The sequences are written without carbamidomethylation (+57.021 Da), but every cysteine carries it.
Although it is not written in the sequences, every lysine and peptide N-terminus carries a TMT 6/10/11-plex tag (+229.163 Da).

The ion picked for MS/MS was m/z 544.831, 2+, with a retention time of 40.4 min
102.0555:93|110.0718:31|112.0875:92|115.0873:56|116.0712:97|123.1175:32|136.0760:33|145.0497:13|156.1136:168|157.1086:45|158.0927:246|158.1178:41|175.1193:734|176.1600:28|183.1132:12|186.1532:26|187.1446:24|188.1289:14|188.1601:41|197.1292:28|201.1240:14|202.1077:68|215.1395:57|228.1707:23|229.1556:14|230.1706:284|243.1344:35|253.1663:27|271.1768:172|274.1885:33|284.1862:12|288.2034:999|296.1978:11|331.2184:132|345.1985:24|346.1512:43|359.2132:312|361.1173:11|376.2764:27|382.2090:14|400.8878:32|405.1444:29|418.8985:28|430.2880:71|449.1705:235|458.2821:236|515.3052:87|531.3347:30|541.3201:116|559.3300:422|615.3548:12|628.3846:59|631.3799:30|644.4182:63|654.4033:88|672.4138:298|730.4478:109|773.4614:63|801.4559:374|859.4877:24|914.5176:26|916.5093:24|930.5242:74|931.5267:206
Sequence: EVTLELR
Posterior probability: 98%
Mods: only the fixed ones; Molecular formula: C45[13C]4H86N11[15N]O15; Calculated mass: 1087.6440 Da; Explained intensity: 75%; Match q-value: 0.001; Source protein: Tyrosine-protein kinase receptor UFO (Axl, Q00993); Organism: Mus musculus; Measured neutral mass: 1087.647 Da
Annotation: 102.0555 imm(E); 112.0875 imm(R-NH3); 157.1086 y1-H2O; 158.0927 y1-NH3; 175.1193 y1; 183.1132 internal VT-H2O; 187.1446 internal TL-CO; 197.1292 internal TL-H2O; 201.1240 internal VT; 215.1395 internal TL; 230.1706 intact tag; 243.1344 internal LE; 271.1768 y2-NH3; 288.2034 y2; 331.2184 a1; 359.2132 b1; 430.2880 a2; 458.2821 b2; 531.3347 a3; 541.3201 b3-H2O; 559.3300 b3; 631.3799 y5; 644.4182 a4; 654.4033 b4-H2O; 672.4138 b4; 730.4478 y6; 773.4614 a5; 801.4559 b5

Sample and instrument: The specimen is from Mus musculus. Sample details: strain: C57BL/6 background; material: tibialis anterior muscle; health: mixed: healthy and Duchenne muscular dystrophy models; multiplexed genotypes: wild type, mdx, mdx52 (3 mice each); fraction: IEF fraction 42. Proteins were subjected to digestion with trypsin. Acquisition: HCD on Q Exactive.